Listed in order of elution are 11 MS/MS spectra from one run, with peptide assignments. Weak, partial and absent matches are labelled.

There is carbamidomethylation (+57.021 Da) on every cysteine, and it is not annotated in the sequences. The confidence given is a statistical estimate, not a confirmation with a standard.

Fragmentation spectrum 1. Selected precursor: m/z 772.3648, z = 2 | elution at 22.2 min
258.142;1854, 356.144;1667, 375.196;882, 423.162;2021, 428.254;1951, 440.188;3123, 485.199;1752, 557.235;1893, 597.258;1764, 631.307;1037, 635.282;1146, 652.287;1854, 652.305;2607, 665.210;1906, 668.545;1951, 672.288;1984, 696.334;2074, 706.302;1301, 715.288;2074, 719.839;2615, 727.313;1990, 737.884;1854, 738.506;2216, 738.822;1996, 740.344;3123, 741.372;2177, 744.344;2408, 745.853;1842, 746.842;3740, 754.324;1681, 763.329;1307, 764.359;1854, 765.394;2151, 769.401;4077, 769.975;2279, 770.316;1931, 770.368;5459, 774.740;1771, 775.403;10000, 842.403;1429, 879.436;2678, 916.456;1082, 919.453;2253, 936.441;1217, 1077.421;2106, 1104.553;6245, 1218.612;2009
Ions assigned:
- 375.196: y3
- 652.305: y5
- 765.394: y6
- 879.436: y7
- 1104.553: y9
- 440.188: b4
- 635.282: y5-NH3
- 423.162: b4-NH3
Interpretation: NPNNPQNLYNNNK
Confidence in the match: 0.90
Bond coverage: 5 of 12; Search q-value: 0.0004; Precursor neutral mass: 1542.715 Da

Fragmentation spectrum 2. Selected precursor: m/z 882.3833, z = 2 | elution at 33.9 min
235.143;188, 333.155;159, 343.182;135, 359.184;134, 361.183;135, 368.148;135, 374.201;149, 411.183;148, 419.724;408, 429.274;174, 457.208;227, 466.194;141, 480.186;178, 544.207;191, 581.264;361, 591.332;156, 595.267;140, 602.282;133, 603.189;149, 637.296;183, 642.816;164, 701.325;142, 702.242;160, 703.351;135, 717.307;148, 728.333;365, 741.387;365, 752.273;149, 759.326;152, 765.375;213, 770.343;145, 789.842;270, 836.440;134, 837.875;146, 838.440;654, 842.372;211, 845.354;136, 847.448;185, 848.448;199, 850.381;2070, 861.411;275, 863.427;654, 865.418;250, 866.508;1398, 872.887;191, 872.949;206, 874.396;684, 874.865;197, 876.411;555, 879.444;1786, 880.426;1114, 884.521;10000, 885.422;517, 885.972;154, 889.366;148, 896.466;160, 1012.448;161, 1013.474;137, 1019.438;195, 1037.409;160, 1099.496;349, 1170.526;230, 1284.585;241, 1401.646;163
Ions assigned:
- 361.183: y3
- 581.264: y5
- 728.333: y6
- 1012.448: y8
- 1099.496: y9
- 1284.585: y11
- 789.842: y13²⁺
- 333.155: b3
- 480.186: b4
- 889.366: b8
- 845.354: y14-NH3²⁺
- 850.381: parent-CH4SO²⁺
Interpretation: GQFM(ox)GQSHFFGYEGR
Confidence in the match: 0.90
Bond coverage: 9 of 14; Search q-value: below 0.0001; Precursor neutral mass: 1762.752 Da

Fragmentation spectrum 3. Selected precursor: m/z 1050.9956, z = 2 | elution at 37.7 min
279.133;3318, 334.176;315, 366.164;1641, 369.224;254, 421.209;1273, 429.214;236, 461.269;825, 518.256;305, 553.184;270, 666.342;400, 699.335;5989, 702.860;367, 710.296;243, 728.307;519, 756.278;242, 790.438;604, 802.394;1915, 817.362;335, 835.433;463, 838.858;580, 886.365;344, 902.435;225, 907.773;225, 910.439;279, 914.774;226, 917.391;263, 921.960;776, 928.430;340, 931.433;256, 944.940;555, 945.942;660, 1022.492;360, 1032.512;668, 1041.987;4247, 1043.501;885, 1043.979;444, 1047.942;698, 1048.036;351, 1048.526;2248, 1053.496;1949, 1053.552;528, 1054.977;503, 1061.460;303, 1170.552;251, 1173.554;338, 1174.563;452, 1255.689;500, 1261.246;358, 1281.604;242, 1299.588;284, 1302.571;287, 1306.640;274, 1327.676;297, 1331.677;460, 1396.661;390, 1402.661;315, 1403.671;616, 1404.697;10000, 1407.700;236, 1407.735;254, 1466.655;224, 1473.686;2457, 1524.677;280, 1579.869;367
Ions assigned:
- 461.269: y4
- 802.394: y7
- 931.433: y8
- 1173.554: y10
- 921.960: y16²⁺
- 728.307: b6
- 928.430: b8
- 1170.552: b10
- 1299.588: b11
- 1396.661: b12
- 710.296: b6-H2O
- 1281.604: b11-H2O
- 1041.987: parent-H2O²⁺
- 1174.563: y10 M+1
Interpretation: EEEKPDSILEEPEDSNIK
Confidence in the match: 0.90
Bond coverage: 7 of 17; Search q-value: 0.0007; Precursor neutral mass: 2099.977 Da

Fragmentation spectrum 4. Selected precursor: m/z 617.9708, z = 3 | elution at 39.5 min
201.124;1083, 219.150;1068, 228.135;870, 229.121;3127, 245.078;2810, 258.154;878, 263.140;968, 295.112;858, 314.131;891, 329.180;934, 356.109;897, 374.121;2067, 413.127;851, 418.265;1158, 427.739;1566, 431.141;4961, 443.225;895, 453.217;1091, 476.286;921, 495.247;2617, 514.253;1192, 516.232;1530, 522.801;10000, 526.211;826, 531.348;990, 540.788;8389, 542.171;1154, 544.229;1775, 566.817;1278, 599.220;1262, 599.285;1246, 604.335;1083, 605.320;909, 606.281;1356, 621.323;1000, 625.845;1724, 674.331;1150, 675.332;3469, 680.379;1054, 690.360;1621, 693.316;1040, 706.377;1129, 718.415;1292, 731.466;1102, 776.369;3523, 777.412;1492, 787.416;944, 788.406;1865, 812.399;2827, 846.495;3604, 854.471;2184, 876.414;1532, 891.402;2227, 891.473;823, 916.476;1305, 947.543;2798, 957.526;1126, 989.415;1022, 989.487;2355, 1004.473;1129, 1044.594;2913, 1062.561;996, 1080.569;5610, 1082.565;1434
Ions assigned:
- 604.335: y5
- 854.471: y7
- 427.739: y7²⁺
- 1080.569: y9
- 540.788: y9²⁺
- 625.845: y11²⁺
- 690.360: y12²⁺
- 812.399: y14²⁺
- 229.121: b2
- 1062.561: y9-H2O
- 201.124: a2
- 329.180: int. SLQ
- 356.109: int. EDE-H2O
- 374.121: int. EDE
- 431.141: int. DEEG
- 693.316: int. PEHLES
Interpretation: VEDEEGIPEHLESLQK
Confidence in the match: 0.90
Bond coverage: 6 of 15; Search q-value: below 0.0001; Precursor neutral mass: 1850.891 Da

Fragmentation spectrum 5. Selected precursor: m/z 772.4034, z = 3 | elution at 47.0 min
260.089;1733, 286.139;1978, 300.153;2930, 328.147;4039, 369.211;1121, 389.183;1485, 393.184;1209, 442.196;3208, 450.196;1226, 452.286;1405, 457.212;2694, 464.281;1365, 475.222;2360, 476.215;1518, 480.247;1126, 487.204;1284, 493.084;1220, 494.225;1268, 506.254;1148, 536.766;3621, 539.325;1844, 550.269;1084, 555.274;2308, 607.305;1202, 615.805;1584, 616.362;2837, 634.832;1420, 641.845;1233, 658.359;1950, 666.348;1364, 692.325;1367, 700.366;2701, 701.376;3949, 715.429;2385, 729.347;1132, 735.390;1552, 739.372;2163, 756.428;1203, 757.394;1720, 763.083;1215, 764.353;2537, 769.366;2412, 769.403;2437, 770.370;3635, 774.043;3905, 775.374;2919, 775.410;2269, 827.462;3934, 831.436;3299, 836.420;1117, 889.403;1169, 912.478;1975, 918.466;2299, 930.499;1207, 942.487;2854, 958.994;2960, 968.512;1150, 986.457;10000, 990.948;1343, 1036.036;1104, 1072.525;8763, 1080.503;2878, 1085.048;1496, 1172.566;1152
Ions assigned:
- 616.362: y6
- 715.429: y7
- 958.994: y17²⁺
- 286.139: b3
- 1085.048: b20²⁺
Interpretation: VDAIKDTLENDEEKVGAEIVK
Confidence in the match: 0.90
Bond coverage: 5 of 20; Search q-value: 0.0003; Precursor neutral mass: 2314.188 Da

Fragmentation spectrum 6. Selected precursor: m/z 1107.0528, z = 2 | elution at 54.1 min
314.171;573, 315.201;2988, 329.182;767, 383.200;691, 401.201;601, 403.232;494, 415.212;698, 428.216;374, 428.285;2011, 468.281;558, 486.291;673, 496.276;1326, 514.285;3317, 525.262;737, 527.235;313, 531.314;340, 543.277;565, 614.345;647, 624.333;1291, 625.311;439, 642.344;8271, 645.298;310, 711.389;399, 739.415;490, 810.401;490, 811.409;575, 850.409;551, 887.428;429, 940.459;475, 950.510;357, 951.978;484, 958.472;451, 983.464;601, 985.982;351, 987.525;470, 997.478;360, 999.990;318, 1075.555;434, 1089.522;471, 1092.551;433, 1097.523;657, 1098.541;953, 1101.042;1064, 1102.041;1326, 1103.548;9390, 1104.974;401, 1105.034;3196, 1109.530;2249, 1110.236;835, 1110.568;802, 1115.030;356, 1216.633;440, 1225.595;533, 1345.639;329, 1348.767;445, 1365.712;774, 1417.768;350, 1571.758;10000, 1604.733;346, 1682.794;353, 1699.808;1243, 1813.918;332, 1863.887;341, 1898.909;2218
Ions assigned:
- 315.201: y3
- 428.285: y4
- 1103.548: y10
- 1216.633: y11
- 1571.758: y14
- 1699.808: y15
- 850.409: y15²⁺
- 999.990: y18²⁺
- 314.171: b3
- 401.201: b4
- 514.285: b5
- 642.344: b6
- 997.478: b9
- 1110.568: b10
- 1225.595: b11
- 1898.909: b17
- 543.277: y10-H2O²⁺
- 1682.794: y15-NH3
- 496.276: b5-H2O
- 624.333: b6-H2O
- 625.311: b6-NH3
- 1092.551: b10-H2O
- 486.291: a5
- 614.345: a6
- 1098.541: parent-NH3²⁺
- 329.182: int. SLQ
Interpretation: VDVSLQPEELDAM(ox)ENVLPAK
Confidence in the match: 0.99
Bond coverage: 10 of 19; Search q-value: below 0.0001; Precursor neutral mass: 2212.091 Da

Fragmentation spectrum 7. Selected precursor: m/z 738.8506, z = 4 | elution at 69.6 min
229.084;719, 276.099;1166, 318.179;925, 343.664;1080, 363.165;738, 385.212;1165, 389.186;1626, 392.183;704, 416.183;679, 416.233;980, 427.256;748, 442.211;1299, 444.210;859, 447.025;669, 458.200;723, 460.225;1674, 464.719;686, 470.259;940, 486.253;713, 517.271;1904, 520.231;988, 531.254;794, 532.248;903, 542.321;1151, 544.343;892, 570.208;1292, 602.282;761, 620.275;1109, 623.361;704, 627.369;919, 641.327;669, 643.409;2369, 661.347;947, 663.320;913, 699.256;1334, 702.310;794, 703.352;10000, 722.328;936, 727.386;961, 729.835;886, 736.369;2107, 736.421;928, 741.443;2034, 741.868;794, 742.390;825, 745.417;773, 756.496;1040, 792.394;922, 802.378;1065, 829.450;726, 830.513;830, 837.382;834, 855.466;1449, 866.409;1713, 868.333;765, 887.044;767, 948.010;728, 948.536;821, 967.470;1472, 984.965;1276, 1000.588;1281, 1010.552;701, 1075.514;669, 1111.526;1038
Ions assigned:
- 517.271: y4
- 703.352: y5
- 866.409: y6
- 967.470: y7
- 1111.526: y19²⁺
- 276.099: b3
- 389.186: b4
- 460.225: b5
- 531.254: b6
- 802.378: b9
- 385.212: y3-NH3
- 343.664: y5-NH3²⁺
- 532.248: y8-H2O²⁺
- 442.211: b5-H2O
- 984.965: b20-NH3²⁺
Interpretation: SGMLAAEAAFGALHEGLNMNTYWDNLR
Confidence in the match: 0.90
Bond coverage: 10 of 26; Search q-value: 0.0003; Precursor neutral mass: 2951.373 Da

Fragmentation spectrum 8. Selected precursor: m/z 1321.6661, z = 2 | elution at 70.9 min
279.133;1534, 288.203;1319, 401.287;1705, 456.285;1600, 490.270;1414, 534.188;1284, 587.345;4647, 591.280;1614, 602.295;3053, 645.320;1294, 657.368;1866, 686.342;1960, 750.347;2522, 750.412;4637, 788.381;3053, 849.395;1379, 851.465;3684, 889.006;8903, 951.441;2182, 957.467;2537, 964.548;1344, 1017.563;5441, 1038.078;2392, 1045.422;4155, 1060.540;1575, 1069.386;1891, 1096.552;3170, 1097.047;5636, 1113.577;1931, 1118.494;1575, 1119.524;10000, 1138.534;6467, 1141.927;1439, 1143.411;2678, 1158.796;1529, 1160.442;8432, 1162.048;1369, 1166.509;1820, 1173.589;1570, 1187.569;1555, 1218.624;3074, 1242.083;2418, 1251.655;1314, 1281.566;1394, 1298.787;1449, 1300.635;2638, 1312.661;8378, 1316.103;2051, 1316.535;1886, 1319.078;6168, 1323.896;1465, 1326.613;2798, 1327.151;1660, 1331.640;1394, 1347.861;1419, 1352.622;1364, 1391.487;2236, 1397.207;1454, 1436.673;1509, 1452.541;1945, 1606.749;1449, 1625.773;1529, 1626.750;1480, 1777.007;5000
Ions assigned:
- 288.203: y2
- 401.287: y3
- 587.345: y5
- 750.412: y6
- 851.465: y7
- 964.548: y8
- 1625.773: y15
- 1017.563: b9
- 1218.624: b11
- 788.381: b7-NH3
- 1113.577: b10-H2O
- 1312.661: parent-H2O²⁺
Interpretation: NIEALTYLVNSSSGDNLTYGELLR
Confidence in the match: 0.90
Bond coverage: 8 of 23; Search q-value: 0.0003; Precursor neutral mass: 2641.318 Da

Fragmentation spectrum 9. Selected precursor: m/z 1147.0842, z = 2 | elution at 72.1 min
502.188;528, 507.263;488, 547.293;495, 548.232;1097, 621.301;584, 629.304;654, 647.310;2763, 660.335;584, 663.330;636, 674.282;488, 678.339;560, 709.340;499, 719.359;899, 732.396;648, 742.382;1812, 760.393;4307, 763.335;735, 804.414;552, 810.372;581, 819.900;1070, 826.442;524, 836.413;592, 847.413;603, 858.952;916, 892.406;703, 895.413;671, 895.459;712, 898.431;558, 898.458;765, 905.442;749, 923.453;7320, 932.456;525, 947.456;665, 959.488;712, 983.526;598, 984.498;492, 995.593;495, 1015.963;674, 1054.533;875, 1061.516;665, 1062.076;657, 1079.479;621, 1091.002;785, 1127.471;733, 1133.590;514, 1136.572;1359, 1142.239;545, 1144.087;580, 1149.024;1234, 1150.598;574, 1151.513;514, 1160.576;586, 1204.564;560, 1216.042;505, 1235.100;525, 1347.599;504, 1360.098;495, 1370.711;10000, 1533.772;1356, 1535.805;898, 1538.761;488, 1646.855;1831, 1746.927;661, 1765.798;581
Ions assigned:
- 804.414: y8
- 932.456: y9
- 1061.516: y10
- 1160.576: y11
- 1370.711: y13
- 1533.772: y14
- 1646.855: y15
- 548.232: b5
- 647.310: b6
- 760.393: b7
- 923.453: b8
- 1133.590: b10
- 629.304: b6-H2O
- 742.382: b7-H2O
- 905.442: b8-H2O
- 732.396: a7
- 895.459: a8
Interpretation: TM(ox)LGEVLYPLVEQVEAESAAK
Confidence in the match: 0.90
Bond coverage: 8 of 20; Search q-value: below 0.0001; Precursor neutral mass: 2292.154 Da

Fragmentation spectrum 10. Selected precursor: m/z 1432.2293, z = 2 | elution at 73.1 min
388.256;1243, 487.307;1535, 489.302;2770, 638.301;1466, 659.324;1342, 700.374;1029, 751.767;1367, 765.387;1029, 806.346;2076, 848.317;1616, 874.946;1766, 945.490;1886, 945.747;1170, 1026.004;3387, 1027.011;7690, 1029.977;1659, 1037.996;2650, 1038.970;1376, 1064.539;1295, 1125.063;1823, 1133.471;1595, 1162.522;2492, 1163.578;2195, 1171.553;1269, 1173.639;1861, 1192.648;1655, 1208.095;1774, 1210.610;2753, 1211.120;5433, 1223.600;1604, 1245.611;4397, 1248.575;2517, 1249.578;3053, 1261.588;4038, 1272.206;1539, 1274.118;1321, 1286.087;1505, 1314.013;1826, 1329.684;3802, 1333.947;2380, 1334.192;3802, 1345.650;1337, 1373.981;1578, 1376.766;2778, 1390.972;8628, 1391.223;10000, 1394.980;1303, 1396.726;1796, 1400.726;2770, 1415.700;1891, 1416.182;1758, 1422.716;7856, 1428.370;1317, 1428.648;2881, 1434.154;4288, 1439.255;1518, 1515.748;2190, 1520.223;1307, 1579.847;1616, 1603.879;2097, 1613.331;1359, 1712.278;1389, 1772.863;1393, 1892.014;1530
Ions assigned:
- 388.256: y4
- 489.302: y5
- 1173.639: y11
- 1396.726: y27²⁺
- 1162.522: b11
- 1261.588: b12
Interpretation: AAEEVIFGESEVTTGAVSDLQQITGLAK
Confidence in the match: 0.60
Precursor neutral mass: 2862.444 Da

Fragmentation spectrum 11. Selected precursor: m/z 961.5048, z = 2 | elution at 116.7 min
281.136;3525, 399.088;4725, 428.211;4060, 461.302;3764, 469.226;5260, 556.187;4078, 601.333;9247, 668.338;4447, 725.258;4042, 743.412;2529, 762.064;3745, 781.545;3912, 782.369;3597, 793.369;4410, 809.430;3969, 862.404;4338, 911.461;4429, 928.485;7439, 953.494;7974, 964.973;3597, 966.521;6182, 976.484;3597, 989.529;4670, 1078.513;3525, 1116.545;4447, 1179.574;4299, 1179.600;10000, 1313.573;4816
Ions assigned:
- 1179.600: y12
- 601.333: b6
- 743.412: b8
- 928.485: b10
- 911.461: b10-NH3
Interpretation: APAFTIAANAGYDGSLVVGK
Confidence in the match: 0.60
Precursor neutral mass: 1920.995 Da

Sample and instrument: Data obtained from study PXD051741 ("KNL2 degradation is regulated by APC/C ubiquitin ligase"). The biological material was derived from Arabidopsis thaliana. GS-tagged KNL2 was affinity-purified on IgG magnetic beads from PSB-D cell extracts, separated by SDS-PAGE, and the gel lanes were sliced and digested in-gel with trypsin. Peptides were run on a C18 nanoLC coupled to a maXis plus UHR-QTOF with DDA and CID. Recorded for this sample: extract: IgG bead affinity purification, in-gel tryptic digest. Protease for the digest: trypsin. Acquisition was done on maXis.